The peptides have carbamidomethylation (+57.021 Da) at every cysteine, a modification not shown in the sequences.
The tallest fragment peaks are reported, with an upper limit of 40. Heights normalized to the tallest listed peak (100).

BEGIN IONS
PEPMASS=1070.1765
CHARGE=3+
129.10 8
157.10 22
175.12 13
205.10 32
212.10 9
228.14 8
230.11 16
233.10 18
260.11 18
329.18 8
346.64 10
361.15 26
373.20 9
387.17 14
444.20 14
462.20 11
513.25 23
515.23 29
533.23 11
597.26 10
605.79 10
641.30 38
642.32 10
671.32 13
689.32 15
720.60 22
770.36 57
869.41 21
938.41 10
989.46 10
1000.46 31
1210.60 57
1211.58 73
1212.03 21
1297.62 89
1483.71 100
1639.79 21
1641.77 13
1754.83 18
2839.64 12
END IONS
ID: TMQTAVGVFGGGNYADGVSVSPLMVEGAGHSGR (prob. 99%)
Monoisotopic mass: 3207.5077 Da | Mass error: -0.0 ppm | Explained intensity: 76% | Protein match: Phosphoglycerate mutase-like protein (LOC100824766, I1IVZ3) | Organism: Brachypodium distachyon
Interpreted peaks:
m/z 175.12: y1+
m/z 513.25: y5+
m/z 641.30: y7+
m/z 770.36: y8+
m/z 869.41: y9+
m/z 1000.46: y10+
m/z 1210.60: y12+
m/z 605.79: y12++
m/z 1297.62: y13+
m/z 1483.71: y15+
m/z 1639.79: y17+
m/z 1754.83: y18+
m/z 233.10: b2+
m/z 361.15: b3+
m/z 462.20: b4+
m/z 533.23: b5+
m/z 689.32: b7+
m/z 444.20: b4-H2O+
m/z 515.23: b5-H2O+
m/z 671.32: b7-H2O+
m/z 205.10: a2+
m/z 129.10: internal VG-CO
m/z 157.10: internal VG
m/z 212.10: internal QT-H2O
m/z 230.11: internal QT
m/z 329.18: internal TAVG
m/z 373.20: internal VSVS

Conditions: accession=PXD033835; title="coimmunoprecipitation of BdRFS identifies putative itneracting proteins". Sample origin: Brachypodium distachyon. The study looks for proteins that interact with the Brachypodium distachyon Regulator of Stress and Flowering protein (BdRFS) in healthy leaf tissue. An N-terminally His-SUMO-tagged BdRFS, truncated by its first 45 residues to make it soluble, was used as bait for co-immunoprecipitation, and the eluted proteins were identified by LC-MS/MS. Recorded for this sample: material: leaf; health: healthy; extract: co-immunoprecipitation eluate, in-gel trypsin digest. The digest was prepared with trypsin. Mass spectrometer: Q Exactive HF. These are deconvoluted peaks, so an ion of higher charge, the precursor included, can appear at its 1+ m/z.